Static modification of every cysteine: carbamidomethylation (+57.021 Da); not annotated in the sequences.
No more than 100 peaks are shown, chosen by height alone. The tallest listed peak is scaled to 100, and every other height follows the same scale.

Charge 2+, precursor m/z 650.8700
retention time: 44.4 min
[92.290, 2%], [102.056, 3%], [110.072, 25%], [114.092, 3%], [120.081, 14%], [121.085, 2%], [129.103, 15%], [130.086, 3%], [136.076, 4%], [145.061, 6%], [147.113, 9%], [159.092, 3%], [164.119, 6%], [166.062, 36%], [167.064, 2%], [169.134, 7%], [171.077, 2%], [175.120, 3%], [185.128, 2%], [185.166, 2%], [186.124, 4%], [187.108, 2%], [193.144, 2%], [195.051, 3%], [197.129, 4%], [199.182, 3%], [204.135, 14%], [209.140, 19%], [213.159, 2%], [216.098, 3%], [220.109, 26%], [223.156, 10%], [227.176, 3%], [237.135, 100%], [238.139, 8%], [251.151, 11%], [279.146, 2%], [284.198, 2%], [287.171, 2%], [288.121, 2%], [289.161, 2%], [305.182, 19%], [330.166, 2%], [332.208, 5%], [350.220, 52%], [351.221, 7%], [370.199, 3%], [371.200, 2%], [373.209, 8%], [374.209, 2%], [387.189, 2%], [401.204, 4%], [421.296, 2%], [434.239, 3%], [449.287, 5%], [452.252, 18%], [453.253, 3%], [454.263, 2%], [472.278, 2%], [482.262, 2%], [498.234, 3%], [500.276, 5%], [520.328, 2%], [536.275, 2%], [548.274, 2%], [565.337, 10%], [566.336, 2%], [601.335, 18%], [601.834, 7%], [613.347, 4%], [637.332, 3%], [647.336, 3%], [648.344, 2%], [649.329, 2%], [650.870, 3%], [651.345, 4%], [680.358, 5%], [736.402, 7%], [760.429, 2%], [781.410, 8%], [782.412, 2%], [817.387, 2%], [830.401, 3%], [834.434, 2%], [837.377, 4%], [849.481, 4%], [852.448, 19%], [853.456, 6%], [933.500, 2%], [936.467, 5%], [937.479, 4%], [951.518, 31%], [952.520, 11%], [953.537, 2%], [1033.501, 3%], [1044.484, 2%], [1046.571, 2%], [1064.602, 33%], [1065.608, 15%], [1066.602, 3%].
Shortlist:
1. VHLVATDIFTGK (confidence 0.90)
Chemical formula: C60H97N15O17
Precursor mass error: +5.2 ppm
Matched intensity: 73%
Bond coverage: 11 of 11
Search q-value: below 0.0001
Measured neutral mass: 1299.725 Da
Peak identities: 237.135 b2 | 350.220 b3 | 1064.602 y10 | 951.518 y9 | 110.072 H immonium | 852.448 y8 | 305.182 y3 | 209.140 a2 | 452.252 y4 | 601.335 y11 2+ | 1065.608 y10 13C | 129.103 y1-H2O | 120.081 F immonium | 204.135 y2 | 251.151 int. HL | 952.520 y9 13C | 565.337 y5 | 223.156 int. HL-CO | 147.113 y1 | 781.410 y7 | 238.139 b2 13C | 736.402 b7 | 601.834 y11 2+ 13C | 351.221 b3 13C | 853.456 y8 13C | 332.208 b3-H2O | 449.287 b4 | 680.358 y6 | 401.204 int. ATDI | 849.481 b8 | 186.124 y2-H2O | 453.253 y4 13C | 650.870 precursor 2+ | 1066.602 y10 13C2 | 130.086 y1-NH3 | 434.239 y4-H2O | 782.412 y7 13C | 287.171 y3-H2O | 387.189 int. VATD | 566.336 y5 13C | 520.328 b5 | 187.108 y2-NH3 | 834.434 y8-H2O | 213.159 int. LV | 185.166 int. LV-CO | 284.198 int. LVA | 933.500 y9-H2O | 121.085 F immonium 13C | 421.296 a4 | 330.166 int. TDI | 288.121 int. ATD
Probably mixed in: ETKLDETVPVWDYPEK (3+, m/z 650.33): 373.209 y3 | 472.278 b4 | 536.275 y4 | 837.377 y6 | 1033.501 y8

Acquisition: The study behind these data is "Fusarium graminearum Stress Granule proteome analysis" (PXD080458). Organism(s): Fusarium graminearum. Proteolysis was carried out with trypsin. Spectrometer: Q Exactive.